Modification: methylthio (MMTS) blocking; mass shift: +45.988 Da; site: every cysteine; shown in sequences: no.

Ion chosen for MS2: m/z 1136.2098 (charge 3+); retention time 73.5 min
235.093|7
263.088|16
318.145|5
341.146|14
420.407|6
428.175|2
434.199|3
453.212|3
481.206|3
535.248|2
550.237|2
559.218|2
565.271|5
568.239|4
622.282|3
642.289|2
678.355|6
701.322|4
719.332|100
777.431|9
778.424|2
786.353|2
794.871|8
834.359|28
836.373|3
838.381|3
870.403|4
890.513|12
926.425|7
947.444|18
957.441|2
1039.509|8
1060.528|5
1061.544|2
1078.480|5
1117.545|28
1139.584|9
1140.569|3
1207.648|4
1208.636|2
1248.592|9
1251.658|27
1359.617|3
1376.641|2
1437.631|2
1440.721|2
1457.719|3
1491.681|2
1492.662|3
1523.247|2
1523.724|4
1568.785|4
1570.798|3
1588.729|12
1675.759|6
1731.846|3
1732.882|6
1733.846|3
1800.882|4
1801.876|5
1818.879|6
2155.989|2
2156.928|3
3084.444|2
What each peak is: 434.199 -> y4, 535.248 -> y5 +T, 622.282 -> y6 +S, 719.332 -> y7 +P, 834.359 -> y8 +D, 947.444 -> y9 +L, 1060.528 -> y10 +L, 1117.545 -> y11 +G, 1248.592 -> y12 +M, 1376.641 -> y13 +Q, 1491.681 -> y14 +D, 1588.729 -> y15 +P, 794.871 -> y15++, 1675.759 -> y16 +S, 838.381 -> y16++, 2155.989 -> y20, 1078.480 -> y20++, 1523.247 -> y29++, 263.088 -> b2 +IC, 926.425 -> b9, 1039.509 -> b10 +I, 1251.658 -> b12 +VL, 1568.785 -> b15 +PGY, 1731.846 -> b16 +Y, 1818.879 -> b17 +S, 701.322 -> y7-H2O, 1359.617 -> y13-NH3, 786.353 -> y15-NH3++, 1800.882 -> b17-H2O, 235.093 -> a2, 318.145 -> int PGY, 341.146 -> int PDQ, 428.175 -> int SPDQ, 481.206 -> int PGYY, 565.271 -> int PSSGVH, 568.239 -> int PGYYS, 642.289 -> int PDQMGL, 1801.876 -> b17-H2O isotope
Likeliest peptide: ICVPSSGVHIVLPGYYSPDQMGLLDPSTSDGR
How sure: 99%
Chemical formula: C148H232N38O48S3; Calculated mass: 3405.6043 Da; Mass error: +0.9 ppm; Matched intensity: 78%; Bonds covered: 19 of 31; Protein match: Glycerol-3-phosphate dehydrogenase (LOC103507480, A0A3Q0IP96); Position in protein: 302-333; Organism: Diaphorina citri; Neutral mass: 3405.608 Da

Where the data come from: The sample analysed here came from Diaphorina citri. Proteolytic enzyme: trypsin. Instrument | Q Exactive.